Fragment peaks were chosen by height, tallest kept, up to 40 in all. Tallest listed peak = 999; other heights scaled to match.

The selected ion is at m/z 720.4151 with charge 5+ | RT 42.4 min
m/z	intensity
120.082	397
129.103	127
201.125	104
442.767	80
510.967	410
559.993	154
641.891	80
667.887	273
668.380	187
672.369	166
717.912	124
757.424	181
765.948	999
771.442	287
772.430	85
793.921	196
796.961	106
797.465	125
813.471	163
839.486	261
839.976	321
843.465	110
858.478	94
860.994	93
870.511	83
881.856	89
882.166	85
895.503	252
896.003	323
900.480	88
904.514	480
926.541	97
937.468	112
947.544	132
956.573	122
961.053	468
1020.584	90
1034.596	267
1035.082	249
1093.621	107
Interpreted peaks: 120.082 immonium F, 201.125 internal LS, 442.767 b8^2, 510.967 y14^3, 559.993 y15^3, 667.887 y12^2, 672.369 b6, 757.424 y14-NH3^2, 765.948 y14^2, 771.442 b7, 796.961 b15^2, 797.465 b15^2 isotope, 839.486 y15^2, 843.465 y7, 860.994 b16^2, 895.503 b17-H2O^2, 896.003 b17-NH3^2, 904.514 b17^2, 956.573 y8, 961.053 b18^2, 1034.596 b19^2, 1093.621 y9
Top hit: SRVLSEVLAAVRPVDQSLFPVAAVHLDNLTKPR - good
Modifications: none | Monoisotopic mass: 3597.0155 Da | Error: +6.6 ppm | Intensity explained: 71% | Backbone bonds with an ion: 12 of 32 | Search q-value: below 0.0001 | Observed mass: 3597.039 Da | Residues whose order the peaks leave open: S1-E6, A9-D15, P20-V21, A22-V24, D27-R33

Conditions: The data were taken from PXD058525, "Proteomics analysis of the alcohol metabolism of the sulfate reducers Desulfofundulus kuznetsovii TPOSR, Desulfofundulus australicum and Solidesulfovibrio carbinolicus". Conditions of this sample: material: cells; genotype: wild type; treatment: electron donor: methanol; dose: 20 mM; medium: sulfate basal medium with cobalt and vitamin B12; time: mid-exponential phase. Digestion was done with trypsin. Spectra were acquired by HCD fragmentation; the instrument was Orbitrap Exploris 480.